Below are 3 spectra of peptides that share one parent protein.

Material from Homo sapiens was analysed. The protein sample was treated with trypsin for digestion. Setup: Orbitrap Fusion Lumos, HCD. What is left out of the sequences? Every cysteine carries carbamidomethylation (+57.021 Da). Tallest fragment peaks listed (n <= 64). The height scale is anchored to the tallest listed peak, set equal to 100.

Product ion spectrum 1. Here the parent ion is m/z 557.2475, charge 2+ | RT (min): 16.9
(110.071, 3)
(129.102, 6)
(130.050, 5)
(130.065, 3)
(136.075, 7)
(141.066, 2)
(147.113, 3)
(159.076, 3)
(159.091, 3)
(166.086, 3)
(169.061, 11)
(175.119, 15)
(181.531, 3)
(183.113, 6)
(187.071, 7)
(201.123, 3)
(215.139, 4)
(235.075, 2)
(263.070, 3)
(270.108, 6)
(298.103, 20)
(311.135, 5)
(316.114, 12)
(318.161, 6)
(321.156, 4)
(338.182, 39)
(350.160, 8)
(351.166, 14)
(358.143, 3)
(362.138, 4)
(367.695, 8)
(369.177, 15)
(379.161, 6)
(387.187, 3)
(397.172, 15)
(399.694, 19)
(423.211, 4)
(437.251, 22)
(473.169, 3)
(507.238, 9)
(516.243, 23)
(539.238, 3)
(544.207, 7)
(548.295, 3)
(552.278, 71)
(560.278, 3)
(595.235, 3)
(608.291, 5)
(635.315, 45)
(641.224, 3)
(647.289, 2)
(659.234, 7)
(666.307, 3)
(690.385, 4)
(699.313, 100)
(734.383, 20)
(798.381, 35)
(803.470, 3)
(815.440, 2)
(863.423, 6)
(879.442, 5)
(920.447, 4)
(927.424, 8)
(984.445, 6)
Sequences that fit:
* EGEVM[+15.9949]DVYR, 99%
Interpreted peaks:
* 175.119 = y1+ +R
* 338.182 = y2+ +Y
* 437.251 = y3+ +V
* 552.278 = y4+ +D
* 699.313 = y5+ +M[+15.9949]
* 350.160 = y5++
* 798.381 = y6+ +V
* 399.694 = y6++
* 927.424 = y7+ +E
* 984.445 = y8+ +G
* 187.071 = b2+ +EG
* 316.114 = b3+ +E
* 321.156 = y2-NH3+
* 635.315 = y5-CH4SO+
* 318.161 = y5-CH4SO++
* 734.383 = y6-CH4SO+
* 367.695 = y6-CH4SO++
* 863.423 = y7-CH4SO+
* 920.447 = y8-CH4SO+
* 169.061 = b2-H2O+
* 298.103 = b3-H2O+
* 397.172 = b4-H2O+
* 544.207 = b5-H2O+
* 659.234 = b6-H2O+
* 159.076 = a2+
* 235.075 = int M[+15.9949]D-CO
* 263.070 = int M[+15.9949]D
* 362.138 = int VM[+15.9949]D
* 136.075 = imm(Y)

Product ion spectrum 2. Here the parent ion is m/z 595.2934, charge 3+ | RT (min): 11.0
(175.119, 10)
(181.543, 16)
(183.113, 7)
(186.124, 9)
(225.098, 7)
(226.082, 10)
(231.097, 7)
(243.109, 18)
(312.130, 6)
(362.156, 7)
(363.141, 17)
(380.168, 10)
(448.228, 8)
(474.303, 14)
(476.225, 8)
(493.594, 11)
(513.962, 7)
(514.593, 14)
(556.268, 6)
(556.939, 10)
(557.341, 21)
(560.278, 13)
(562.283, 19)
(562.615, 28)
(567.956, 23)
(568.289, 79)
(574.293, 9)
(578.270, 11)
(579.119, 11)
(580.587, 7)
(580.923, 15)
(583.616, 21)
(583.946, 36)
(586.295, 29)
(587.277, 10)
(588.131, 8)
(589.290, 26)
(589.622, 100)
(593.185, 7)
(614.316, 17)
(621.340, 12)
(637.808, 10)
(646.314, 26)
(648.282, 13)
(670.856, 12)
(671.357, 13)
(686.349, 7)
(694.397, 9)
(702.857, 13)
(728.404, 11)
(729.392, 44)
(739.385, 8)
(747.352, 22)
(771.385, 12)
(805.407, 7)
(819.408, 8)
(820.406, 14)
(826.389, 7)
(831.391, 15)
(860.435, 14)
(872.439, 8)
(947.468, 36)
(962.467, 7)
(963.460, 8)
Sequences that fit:
* QNHIYQQNHM[+15.9949]VLSR, 99%
Interpreted peaks:
* 175.119 = y1+ +R
* 474.303 = y4+ +VLS
* 621.340 = y5+ +M[+15.9949]
* 872.439 = y7+ +NH
* 646.314 = y10++ +YQQ
* 702.857 = y11++ +I
* 771.385 = y12++ +H
* 514.593 = y12+++
* 243.109 = b2+ +QN
* 380.168 = b3+ +H
* 557.341 = y5-CH4SO+
* 694.397 = y6-CH4SO+
* 556.268 = y9-NH3++
* 614.316 = y10-CH4SO++
* 670.856 = y11-CH4SO++
* 739.385 = y12-CH4SO++
* 819.408 = y13-H2O++
* 225.098 = b2-H2O+
* 226.082 = b2-NH3+
* 362.156 = b3-H2O+
* 363.141 = b3-NH3+
* 476.225 = b4-NH3+
* 589.290 = precursor-H2O+++
* 589.622 = precursor-NH3+++
* 671.357 = y11-CH4SO++ isotope

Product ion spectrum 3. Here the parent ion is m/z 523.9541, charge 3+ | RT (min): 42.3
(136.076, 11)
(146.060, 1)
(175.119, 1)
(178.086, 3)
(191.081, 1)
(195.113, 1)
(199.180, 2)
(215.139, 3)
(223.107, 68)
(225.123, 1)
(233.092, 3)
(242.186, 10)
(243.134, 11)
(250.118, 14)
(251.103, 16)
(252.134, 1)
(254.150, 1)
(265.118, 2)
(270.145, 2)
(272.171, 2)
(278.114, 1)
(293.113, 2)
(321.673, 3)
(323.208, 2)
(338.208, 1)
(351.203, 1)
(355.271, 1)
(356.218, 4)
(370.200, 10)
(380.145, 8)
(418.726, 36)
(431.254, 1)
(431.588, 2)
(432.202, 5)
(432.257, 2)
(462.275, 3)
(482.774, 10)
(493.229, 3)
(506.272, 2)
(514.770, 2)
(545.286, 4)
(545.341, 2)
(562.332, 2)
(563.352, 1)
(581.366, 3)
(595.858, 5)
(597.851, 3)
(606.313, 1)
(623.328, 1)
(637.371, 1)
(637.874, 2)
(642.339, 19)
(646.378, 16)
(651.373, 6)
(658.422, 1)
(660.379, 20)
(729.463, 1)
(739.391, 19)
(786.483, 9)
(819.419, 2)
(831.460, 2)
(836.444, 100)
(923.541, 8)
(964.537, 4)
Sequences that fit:
* SYELLKPPPICPR, 99%
Interpreted peaks:
* 175.119 = y1+ +R
* 272.171 = y2+ +P
* 432.202 = y3+ +C
* 545.286 = y4+ +I
* 642.339 = y5+ +P
* 321.673 = y5++
* 739.391 = y6+ +P
* 370.200 = y6++
* 836.444 = y7+ +P
* 418.726 = y7++
* 964.537 = y8+ +K
* 482.774 = y8++
* 595.858 = y10++ +LL
* 660.379 = y11++ +E
* 251.103 = b2+ +SY
* 380.145 = b3+ +E
* 493.229 = b4+ +L
* 606.313 = b5+ +L
* 831.460 = b7+ +KP
* 819.419 = y7-NH3+
* 651.373 = y11-H2O++
* 233.092 = b2-H2O+
* 223.107 = a2+
* 195.113 = int PP
* 215.139 = int EL-CO
* 225.123 = int EL-H2O
* 242.186 = int LK
* 243.134 = int EL
* 265.118 = int YE-CO
* 293.113 = int YE
* 323.208 = int KPP
* 338.208 = int ELL-H2O
* 355.271 = int LLK
* 356.218 = int ELL
* 136.076 = imm(Y)

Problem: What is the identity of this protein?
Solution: Zinc finger protein Aiolos (IKZF3, Q9UKT9).

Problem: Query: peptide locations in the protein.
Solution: QNHIYQQNHMVLSR (397-410), SYELLKPPPICPR (424-436), EGEVMDVYR (445-453).

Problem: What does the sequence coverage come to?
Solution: 36 of the 509 residues, or 7%.